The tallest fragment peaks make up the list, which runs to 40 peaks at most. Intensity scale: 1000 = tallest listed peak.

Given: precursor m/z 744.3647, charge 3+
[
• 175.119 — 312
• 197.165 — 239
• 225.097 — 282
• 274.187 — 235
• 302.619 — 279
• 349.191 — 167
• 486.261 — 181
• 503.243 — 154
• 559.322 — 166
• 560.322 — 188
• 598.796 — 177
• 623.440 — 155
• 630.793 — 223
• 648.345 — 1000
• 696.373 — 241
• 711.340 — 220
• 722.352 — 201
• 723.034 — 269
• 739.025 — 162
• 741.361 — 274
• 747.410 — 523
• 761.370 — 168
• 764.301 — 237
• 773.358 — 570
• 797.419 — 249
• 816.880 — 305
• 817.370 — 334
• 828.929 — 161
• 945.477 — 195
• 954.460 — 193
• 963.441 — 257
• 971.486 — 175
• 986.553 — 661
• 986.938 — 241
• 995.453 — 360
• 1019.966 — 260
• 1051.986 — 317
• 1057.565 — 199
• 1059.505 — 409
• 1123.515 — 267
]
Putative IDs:
* KLEDLSPSTHNM[Oxidation]DVPNVYR (prob. 99%)
Chemical formula: C95H151N27O33S | Mass error: +1.5 ppm | Cleavages seen: 10 of 18 | Protein: Eukaryotic translation initiation factor 5A (ASPBRDRAFT_40413, A0A1L9UUD4) | Position in protein: 69-87 | Taxon: Aspergillus brasiliensis | Observed mass: 2230.072 Da | Residues the ladder does not order: E3-D4, P7-T9, N11-D13, P15-Y18
Marked peaks: 175.119 -> y1; 486.261 -> b4; 598.796 -> y10-CH4SO(2+); 630.793 -> y10(2+); 648.345 -> y5; 723.034 -> precursor-CH4SO(3+); 741.361 -> y13-CH4SO(2+); 747.410 -> y6; 773.358 -> y13(2+); 816.880 -> y14(2+); 945.477 -> y8-CH4SO; 954.460 -> b9-NH3; 971.486 -> b9; 986.938 -> y17-NH3(2+); 995.453 -> y17(2+); 1019.966 -> b18-H2O(2+); 1051.986 -> y18(2+); 1123.515 -> y9
Probable co-eluting peptide: HSM[Oxidation]TSFGPYNEYTHGVEVR, charge 3, m/z 743.00; its peaks: 225.097 -> b2; 274.187 -> y2; 559.322 -> y5; 696.373 -> y6; 764.301 -> b7; 797.419 -> y7

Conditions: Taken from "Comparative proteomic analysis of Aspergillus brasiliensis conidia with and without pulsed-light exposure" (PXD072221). Sample from Aspergillus brasiliensis CBS 101740. Experimental condition: strain: CBS 101740; material: conidia; treatment: pulsed light; dose: 1.24 J/cm2. Proteins were cut into peptides with trypsin. Spectra from Q Exactive HF.